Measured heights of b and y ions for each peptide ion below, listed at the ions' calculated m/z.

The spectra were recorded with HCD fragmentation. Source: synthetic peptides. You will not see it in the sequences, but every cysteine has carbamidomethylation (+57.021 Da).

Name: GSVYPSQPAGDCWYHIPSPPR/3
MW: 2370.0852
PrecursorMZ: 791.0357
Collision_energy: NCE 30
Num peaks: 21
244.129 28 b3
369.224 10 y3
407.193 5 b4
456.257 2 y4
553.309 99 y5
656.816 6 y10(2+)
666.393 14 y6
714.330 18 y11(2+)
742.841 9 y12(2+)
778.359 6 y13(2+)
803.452 15 y7
826.886 100 y14(2+)
890.915 2 y15(2+)
934.431 12 y16(2+)
966.516 5 y8
982.957 82 y17(2+)
1064.489 9 y18(2+)
1152.595 5 y9
1312.625 6 y10
1484.674 2 y12
1652.764 9 y14

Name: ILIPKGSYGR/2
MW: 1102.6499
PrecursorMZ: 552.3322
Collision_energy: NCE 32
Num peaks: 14
175.119 19 y1
227.175 59 b2
232.140 2 y2
334.180 7 y6(2+)
340.259 3 b3
382.706 56 y7(2+)
439.248 21 y8(2+)
482.236 1 y4
495.790 2 y9(2+)
539.257 17 y5
667.352 8 y6
764.405 100 y7
877.489 12 y8
990.573 2 y9

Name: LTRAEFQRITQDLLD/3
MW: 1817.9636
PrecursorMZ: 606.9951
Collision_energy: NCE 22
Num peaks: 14
134.045 8 y1
247.129 13 y2
359.698 1 b6(2+)
360.213 1 y3
423.727 1 b7(2+)
487.269 11 y8(2+)
501.778 1 b8(2+)
558.320 1 b9(2+)
571.320 1 b5
608.844 1 b10(2+)
672.873 3 b11(2+)
730.386 46 b12(2+)
786.928 100 b13(2+)
843.470 20 b14(2+)

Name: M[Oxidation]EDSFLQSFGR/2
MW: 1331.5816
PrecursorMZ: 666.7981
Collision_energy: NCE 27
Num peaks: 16
175.119 7 y1
232.140 31 y2
277.085 52 b2
379.209 23 y3
392.112 39 b3
466.241 92 y4
479.144 23 b4
594.299 90 y5
707.383 88 y6
739.297 13 b6
854.452 47 y7
867.355 10 b7
941.484 66 y8
954.387 3 b8
1056.511 100 y9
1185.553 19 y10

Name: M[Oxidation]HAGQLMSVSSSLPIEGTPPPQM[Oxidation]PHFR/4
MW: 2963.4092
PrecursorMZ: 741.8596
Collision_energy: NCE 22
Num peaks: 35
175.119 2 y1
393.175 6 b7(2+)
436.691 2 b8(2+)
486.225 10 b9(2+)
513.253 3 y8(2+)
529.742 5 b10(2+)
540.605 54 y14(3+)
556.299 3 y4
561.779 54 y9(2+)
578.299 6 y15(3+)
612.303 7 y10(2+)
616.774 8 b12(2+)
636.321 3 y17(3+)
640.814 13 y11(2+)
673.316 9 b13(2+)
703.334 2 y5
705.335 14 y12(2+)
721.842 3 b14(2+)
761.877 4 y13(2+)
778.384 6 b15(2+)
785.343 4 b7
810.404 100 y14(2+)
842.905 3 b16(2+)
866.946 4 y15(2+)
872.375 4 b8
910.462 5 y16(2+)
921.940 5 b18(2+)
928.446 3 y7
953.978 6 y17(2+)
971.444 5 b9
997.494 20 y18(2+)
1025.499 6 y8
1122.551 12 y9
1232.540 2 b12
1345.624 12 b13

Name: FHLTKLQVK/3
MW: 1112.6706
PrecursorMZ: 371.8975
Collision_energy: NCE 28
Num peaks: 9
147.113 87 y1
244.166 18 y4(2+)
285.135 100 b2
358.737 33 y6(2+)
415.279 35 y7(2+)
483.808 88 y8(2+)
487.324 43 y4
615.419 28 y5
716.466 25 y6

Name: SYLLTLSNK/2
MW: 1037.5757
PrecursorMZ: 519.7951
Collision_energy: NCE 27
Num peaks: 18
147.113 3 y1
251.103 95 b2
261.156 6 y2
281.663 1 y5(2+)
338.205 1 y6(2+)
348.188 16 y3
364.187 44 b3
394.747 5 y7(2+)
461.272 15 y4
476.279 2 y8(2+)
477.271 4 b4
562.320 67 y5
578.318 2 b5
675.404 83 y6
691.403 1 b6
778.435 1 b7
788.488 100 y7
951.551 1 y8

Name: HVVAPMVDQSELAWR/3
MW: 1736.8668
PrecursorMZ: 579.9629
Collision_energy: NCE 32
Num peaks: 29
175.119 19 y1
216.621 1 y3(2+)
237.135 24 b2
252.650 16 b5(2+)
273.163 1 y4(2+)
336.203 17 b3
361.198 22 y2
367.705 7 b7(2+)
407.240 79 b4
425.218 3 b8(2+)
432.235 34 y3
504.293 7 b5
532.763 3 b10(2+)
545.319 40 y4
552.278 1 y9(2+)
635.333 100 b6
666.324 1 y11(2+)
674.362 35 y5
689.345 1 b13(2+)
734.402 22 b7
761.394 64 y6
849.429 10 b8
889.453 20 y7
977.487 2 b9
1004.480 33 y8
1064.519 1 b10
1103.548 6 y9
1193.562 3 b11
1377.683 1 b13

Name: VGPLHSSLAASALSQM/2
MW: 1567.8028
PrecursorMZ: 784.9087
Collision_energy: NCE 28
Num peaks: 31
150.058 6 y1
157.097 2 b2
254.150 6 b3
278.117 73 y2
365.149 85 y3
367.234 2 b4
396.224 3 b8(2+)
431.743 7 b9(2+)
467.261 14 b10(2+)
478.233 19 y4
504.293 15 b5
510.777 42 b11(2+)
546.296 68 b12(2+)
549.270 11 y5
591.325 10 b6
602.838 36 b13(2+)
636.302 13 y6
646.354 41 b14(2+)
678.357 8 b7
706.864 3 y14(2+)
707.339 9 y7
710.383 15 b15(2+)
778.376 6 y8
791.441 27 b8
862.478 45 b9
933.515 67 b10
978.492 2 y10
1020.547 36 b11
1091.584 79 b12
1204.668 100 b13
1291.700 40 b14

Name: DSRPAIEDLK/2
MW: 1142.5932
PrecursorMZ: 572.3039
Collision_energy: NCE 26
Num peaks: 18
147.113 19 y1
203.066 1 b2
260.197 84 y2
359.167 6 b3
375.224 6 y3
385.196 1 b7(2+)
442.709 4 b8(2+)
471.274 1 y8(2+)
499.251 1 b9(2+)
504.266 2 y4
514.790 100 y9(2+)
527.257 1 b5
617.350 1 y5
640.341 6 b6
769.384 17 b7
785.440 8 y7
884.411 100 b8
997.495 19 b9